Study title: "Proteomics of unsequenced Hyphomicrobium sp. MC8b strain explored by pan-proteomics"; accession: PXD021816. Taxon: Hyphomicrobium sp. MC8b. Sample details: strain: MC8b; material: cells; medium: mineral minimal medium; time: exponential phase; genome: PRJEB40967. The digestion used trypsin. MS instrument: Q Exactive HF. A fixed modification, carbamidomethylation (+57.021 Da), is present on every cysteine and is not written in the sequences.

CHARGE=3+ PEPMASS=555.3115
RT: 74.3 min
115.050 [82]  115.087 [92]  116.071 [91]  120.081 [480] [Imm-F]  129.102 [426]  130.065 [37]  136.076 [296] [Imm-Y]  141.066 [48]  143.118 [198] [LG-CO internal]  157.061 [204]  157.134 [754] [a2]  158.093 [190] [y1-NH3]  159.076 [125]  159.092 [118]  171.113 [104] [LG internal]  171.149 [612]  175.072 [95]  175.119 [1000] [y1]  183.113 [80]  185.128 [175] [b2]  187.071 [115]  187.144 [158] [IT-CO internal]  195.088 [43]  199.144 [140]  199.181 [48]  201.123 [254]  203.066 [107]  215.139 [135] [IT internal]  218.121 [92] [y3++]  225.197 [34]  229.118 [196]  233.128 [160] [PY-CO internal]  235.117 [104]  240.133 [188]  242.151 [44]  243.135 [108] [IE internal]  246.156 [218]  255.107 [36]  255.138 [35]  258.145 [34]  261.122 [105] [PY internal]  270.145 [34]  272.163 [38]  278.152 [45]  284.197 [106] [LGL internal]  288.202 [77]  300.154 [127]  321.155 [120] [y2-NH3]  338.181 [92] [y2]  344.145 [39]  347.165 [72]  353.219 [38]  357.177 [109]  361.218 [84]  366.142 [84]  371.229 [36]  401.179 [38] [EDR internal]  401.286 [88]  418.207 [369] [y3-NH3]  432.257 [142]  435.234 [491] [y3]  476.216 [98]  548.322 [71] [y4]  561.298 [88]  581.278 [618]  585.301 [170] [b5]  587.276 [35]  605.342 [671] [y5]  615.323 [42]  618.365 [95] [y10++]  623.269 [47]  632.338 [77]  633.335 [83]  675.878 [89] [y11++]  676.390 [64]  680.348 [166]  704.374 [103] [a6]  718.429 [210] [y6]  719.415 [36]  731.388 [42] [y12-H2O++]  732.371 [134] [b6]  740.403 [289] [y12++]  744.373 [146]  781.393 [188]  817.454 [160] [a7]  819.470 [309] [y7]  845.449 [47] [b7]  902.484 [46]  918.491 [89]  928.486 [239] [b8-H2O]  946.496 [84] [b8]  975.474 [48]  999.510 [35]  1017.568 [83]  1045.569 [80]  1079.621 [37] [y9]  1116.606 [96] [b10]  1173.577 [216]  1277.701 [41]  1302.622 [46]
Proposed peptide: AIEDRFITLGLPYR (very strong, 99%)
Molecular formula: C77H122N20O21
Error: +2.0 ppm
Order not fixed by the main ion series: A1-I2